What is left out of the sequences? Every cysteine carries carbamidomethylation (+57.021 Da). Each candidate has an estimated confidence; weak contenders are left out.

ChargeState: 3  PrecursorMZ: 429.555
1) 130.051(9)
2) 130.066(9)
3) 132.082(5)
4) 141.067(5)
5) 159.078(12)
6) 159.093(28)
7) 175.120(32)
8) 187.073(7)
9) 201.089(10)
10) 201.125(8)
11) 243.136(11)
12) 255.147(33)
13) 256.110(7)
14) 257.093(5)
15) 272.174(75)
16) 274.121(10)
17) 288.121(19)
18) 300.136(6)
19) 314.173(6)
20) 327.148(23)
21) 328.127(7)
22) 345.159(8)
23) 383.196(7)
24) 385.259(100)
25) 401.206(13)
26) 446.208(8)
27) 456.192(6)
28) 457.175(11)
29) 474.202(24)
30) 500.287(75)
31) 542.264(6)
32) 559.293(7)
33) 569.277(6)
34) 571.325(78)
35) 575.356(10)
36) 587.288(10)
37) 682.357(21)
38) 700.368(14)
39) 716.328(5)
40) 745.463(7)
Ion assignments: 175.120 -> y1, 272.174 -> y2, 385.259 -> y3, 500.287 -> y4, 571.325 -> y5, 700.368 -> y6, 274.121 -> b2, 345.159 -> b3, 474.202 -> b4, 587.288 -> b5, 716.328 -> b6, 255.147 -> y2-NH3, 682.357 -> y6-H2O, 256.110 -> b2-H2O, 327.148 -> b3-H2O, 456.192 -> b4-H2O, 569.277 -> b5-H2O, 446.208 -> a4, 559.293 -> a5, 141.067 -> SA-H2O internal, 159.078 -> SA internal, 187.073 -> AD internal, 201.089 -> AE internal, 243.136 -> EL internal, 288.121 -> SAE internal, 314.173 -> AEL internal, 401.206 -> SAEL internal, 159.093 -> immonium W
Match: WSAELEADLPR (99%)
Mods: none
Formula: C57H87N15O19
Calculated mass: 1285.6303 Da
Bonds covered: 9 of 10
Precursor neutral mass: 1285.643 Da
Order taken from the database: W1-S2

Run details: The sample analysed here came from Homo sapiens. Cleaved with trypsin. The peptide ions were fragmented by HCD.